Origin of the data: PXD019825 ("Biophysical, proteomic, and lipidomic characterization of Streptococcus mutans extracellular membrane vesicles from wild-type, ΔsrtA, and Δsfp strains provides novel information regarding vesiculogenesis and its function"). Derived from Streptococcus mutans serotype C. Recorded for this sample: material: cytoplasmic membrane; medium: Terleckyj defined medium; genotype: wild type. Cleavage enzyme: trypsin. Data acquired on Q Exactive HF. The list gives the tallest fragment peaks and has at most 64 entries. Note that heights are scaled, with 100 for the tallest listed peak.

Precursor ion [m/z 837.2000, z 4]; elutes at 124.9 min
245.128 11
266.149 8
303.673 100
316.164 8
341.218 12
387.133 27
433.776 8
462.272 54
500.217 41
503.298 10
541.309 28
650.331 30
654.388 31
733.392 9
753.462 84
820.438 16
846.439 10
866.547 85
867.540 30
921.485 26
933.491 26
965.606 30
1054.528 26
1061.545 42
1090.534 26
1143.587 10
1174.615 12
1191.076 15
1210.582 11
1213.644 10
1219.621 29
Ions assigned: 462.27 y4, 650.33 y6 +GM, 820.44 y8 +GL, 921.49 y9 +T, 1054.53 y19 2+, 1191.08 y22 2+ +TTA, 541.31 b5, 654.39 b6 +I, 753.46 b7 +V, 866.55 b8 +I, 433.78 b8 2+, 965.61 b9 +V, 245.13 int(PF), 316.16 int(PFA)
Likeliest peptide: VRGLDIVIVTTANTDEESRELLTGLGMPFAK (confidence 90%)
Monoisotopic mass: 3344.7650 Da
Error: +1.8 ppm
Share of listed intensity explained: 52%
Organism: Streptococcus mutans
Measured neutral mass: 3344.771 Da
Stretches of unproven order: V1-D5, T10-A12, N13-L22, G24-L25, G26-M27, P28-K31